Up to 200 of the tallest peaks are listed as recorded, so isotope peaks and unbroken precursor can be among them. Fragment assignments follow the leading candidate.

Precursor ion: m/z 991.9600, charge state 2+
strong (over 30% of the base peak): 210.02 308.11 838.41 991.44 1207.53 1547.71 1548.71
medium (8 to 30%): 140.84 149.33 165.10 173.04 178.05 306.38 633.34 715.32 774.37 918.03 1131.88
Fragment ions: y10 (1207.53), y14 (1547.71), y14++ (774.37), y15++ +K (838.41), b2 +FC(+57.02) (308.11), y14 isotope (1548.71)
Shortlist:
1. FC(+57.02)KPGSVPGWDYPDMVK - 0.60

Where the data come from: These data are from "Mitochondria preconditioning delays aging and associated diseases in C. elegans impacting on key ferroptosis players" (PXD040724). The sample was obtained from Caenorhabditis elegans. Sample conditions: material: whole worms; extract: tryptic digest of worm lysate. The proteins had been digested by trypsin. These spectra were measured on Q Exactive.